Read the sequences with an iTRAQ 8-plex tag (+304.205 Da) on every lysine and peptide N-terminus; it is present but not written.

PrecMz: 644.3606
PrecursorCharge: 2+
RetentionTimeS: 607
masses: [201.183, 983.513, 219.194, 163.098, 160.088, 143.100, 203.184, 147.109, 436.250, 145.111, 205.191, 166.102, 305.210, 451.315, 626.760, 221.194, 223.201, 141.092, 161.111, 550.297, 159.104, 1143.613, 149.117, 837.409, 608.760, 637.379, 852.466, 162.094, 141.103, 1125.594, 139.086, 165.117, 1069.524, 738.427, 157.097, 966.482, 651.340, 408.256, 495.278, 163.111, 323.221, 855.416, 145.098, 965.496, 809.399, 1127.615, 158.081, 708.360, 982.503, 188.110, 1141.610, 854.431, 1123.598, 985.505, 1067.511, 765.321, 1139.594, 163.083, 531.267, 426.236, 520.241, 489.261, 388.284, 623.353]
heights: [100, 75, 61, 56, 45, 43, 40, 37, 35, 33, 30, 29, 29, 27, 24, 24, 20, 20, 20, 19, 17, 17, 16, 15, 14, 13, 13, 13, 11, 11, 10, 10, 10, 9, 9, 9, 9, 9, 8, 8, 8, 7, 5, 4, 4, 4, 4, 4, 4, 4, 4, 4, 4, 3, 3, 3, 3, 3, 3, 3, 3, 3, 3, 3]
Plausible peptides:
#1 MSAGGEK [0.90]
Molecular formula: C40[13C]14H94N14[15N]2O17S | Calculated mass: 1286.7114 Da | Error: -3.7 ppm | Share of listed intensity explained: 14% | Cleavages seen: 4 of 6 | Species: Acanthochromis polyacanthus | Precursor neutral mass: 1286.707 Da | Order not shown by the fragments: S2-G4
What each peak is: 451.315 is y1+ +K; 637.379 is y3+ +GE; 852.466 is y6+ +SAG; 436.250 is b1+ +M; 651.340 is b4+ +SAG; 708.360 is b5+ +G; 837.409 is b6+ +E; 408.256 is a1+; 305.210 is intact tag

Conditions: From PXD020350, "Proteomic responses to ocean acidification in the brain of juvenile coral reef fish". The sample originates from Acanthochromis polyacanthus. Recorded for this sample: material: whole brain; time: juvenile, 5 weeks old; extract: protein, tryptic peptides, SCX fractionated; mixed channels: control and elevated CO2 (short-term, long-term, inter-generational) for sensitive and tolerant parental phenotypes. Digestion protease: trypsin. The spectra were recorded on Q Exactive HF.